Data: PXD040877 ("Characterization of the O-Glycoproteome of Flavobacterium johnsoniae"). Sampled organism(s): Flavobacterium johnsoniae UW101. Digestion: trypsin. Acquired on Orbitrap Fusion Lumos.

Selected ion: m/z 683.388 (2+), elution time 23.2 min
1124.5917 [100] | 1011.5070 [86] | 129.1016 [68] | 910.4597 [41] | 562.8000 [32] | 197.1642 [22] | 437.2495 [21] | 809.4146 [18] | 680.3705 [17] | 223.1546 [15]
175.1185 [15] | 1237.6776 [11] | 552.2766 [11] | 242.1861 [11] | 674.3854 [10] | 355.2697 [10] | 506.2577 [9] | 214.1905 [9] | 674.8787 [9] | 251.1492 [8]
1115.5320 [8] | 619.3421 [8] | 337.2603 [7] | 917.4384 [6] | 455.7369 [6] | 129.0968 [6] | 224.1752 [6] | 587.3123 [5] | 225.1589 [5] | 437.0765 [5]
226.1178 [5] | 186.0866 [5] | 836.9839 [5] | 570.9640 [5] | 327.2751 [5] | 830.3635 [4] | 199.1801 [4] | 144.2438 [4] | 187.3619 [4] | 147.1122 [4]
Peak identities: y1 +R at 175.1185, y3 +YV at 437.2495, y4 +D at 552.2766, y5 +K at 680.3705, y6 +E at 809.4146, y7 +T at 910.4597, y7++ at 455.7369, y8 +T at 1011.5070, y8++ at 506.2577, y9 +I at 1124.5917, y9++ at 562.8000, y10 +I at 1237.6776, y10++ at 619.3421, b2 +KI at 242.1861, b3 +I at 355.2697, b2-H2O at 224.1752, b2-NH3 at 225.1589, b3-H2O at 337.2603, a2 at 214.1905, a3 at 327.2751, precursor-H2O++ at 674.3854, precursor-NH3++ at 674.8787
Putative IDs: {"KIITTEKDYVR": "99%"}
Modifications: none
Molecular formula: C61H104N16O19
Cleavages seen: 9 of 10
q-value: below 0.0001
Taxon: Flavobacterium johnsoniae
Observed mass: 1364.761 Da
Order not fixed by the main ion series: Y9-V10